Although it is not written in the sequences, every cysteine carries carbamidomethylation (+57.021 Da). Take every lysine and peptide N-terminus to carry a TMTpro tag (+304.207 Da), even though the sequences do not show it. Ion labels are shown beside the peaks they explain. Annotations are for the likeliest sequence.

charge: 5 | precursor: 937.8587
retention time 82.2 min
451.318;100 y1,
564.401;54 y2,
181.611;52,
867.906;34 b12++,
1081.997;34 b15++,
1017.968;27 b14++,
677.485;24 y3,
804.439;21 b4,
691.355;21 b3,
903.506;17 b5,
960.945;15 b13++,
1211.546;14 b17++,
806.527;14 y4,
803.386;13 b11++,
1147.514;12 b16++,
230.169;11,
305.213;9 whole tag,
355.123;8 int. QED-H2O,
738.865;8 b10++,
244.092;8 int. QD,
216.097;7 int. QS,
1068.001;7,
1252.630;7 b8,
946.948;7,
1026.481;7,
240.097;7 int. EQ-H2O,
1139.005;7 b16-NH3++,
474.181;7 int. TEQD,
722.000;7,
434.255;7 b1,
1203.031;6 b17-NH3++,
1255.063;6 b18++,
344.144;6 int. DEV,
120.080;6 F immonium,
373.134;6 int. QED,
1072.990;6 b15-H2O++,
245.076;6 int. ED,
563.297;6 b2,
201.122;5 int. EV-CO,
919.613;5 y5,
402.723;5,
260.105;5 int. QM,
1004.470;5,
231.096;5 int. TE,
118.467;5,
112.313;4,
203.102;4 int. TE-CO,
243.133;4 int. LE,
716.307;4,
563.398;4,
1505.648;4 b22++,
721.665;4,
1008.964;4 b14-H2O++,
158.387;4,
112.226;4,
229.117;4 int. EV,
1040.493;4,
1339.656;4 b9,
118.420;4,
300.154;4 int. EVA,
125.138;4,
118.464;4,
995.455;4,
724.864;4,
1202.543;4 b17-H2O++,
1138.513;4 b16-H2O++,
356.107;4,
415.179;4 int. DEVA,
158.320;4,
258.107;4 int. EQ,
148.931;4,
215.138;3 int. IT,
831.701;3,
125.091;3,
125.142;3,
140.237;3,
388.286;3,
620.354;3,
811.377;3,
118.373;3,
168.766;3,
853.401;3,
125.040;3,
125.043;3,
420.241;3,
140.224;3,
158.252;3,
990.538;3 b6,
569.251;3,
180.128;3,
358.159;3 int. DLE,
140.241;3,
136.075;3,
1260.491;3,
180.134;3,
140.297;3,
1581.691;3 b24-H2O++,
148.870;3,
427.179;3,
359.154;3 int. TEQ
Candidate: EEQLVSFDSHEEWNQMQSQEDEVAITEQDLELIK 99%
Modified residues: only the fixed ones; Intensity explained: 71%; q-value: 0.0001; Protein match: Syntaxin-12 (STX12, Q86Y82); Residues: 149-182

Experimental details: The sample was sourced from Homo sapiens. The study asks why Merkel cell carcinoma cells are sensitive to PRMT5 inhibition. Cells were treated with a PRMT5 inhibitor for 4, 8 or 12 days and profiled by multiplexed TMT proteomics, alongside CRISPR screening and transcriptome analysis of detained intron splicing. Recorded for this sample: material: Merkel cell carcinoma cells. Digest: trypsin. Peptides were fragmented with HCD and the spectra were recorded on Orbitrap Eclipse.